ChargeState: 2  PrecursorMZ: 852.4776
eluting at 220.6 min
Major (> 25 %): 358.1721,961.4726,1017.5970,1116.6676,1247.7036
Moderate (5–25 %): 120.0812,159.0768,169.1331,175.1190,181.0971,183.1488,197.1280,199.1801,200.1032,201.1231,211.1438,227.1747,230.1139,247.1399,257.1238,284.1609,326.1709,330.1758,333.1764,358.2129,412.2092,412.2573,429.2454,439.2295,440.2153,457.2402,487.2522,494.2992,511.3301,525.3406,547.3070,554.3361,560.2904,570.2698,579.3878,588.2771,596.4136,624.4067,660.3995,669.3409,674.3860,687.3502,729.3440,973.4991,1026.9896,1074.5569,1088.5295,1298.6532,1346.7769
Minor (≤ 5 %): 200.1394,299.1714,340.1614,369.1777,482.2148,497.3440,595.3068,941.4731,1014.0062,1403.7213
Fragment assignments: [(120.08, "Imm-F"), (159.08, "b2"), (169.13, "internal VP-CO"), (183.15, "internal PL-CO"), (197.13, "internal VP"), (200.10, "internal AQ"), (211.14, "internal PL"), (230.11, "b3"), (257.12, "internal GAQ"), (299.17, "internal AQV"), (330.18, "a4"), (333.18, "y3"), (340.16, "b4-H2O"), (358.17, "b4"), (358.21, "internal PLF"), (429.25, "a5"), (439.23, "b5-H2O"), (440.22, "b5-NH3"), (457.24, "b5"), (547.31, "y5"), (560.29, "a6"), (570.27, "b6-H2O"), (588.28, "b6"), (669.34, "b7-H2O"), (687.35, "b7"), (1017.60, "y9"), (1116.67, "y10"), (1247.70, "y11"), (1346.78, "y12")]
Candidates:
1. TGAQVMVPLFITIGEK | high
Calculated mass: 1702.9328 Da
Mass error: +4.6 ppm
Backbone bonds with an ion: 8 of 15
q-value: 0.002
Measured neutral mass: 1702.941 Da
Residues the ladder does not order: T1-G2, P8-I11, T12-I13, G14-K16

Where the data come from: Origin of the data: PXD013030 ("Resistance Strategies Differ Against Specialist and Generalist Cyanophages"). The sample: organism: Synechococcus; treatment: cyanophage infection. Proteolysis was carried out with trypsin. MS/MS on Q Exactive, fragmentation by HCD.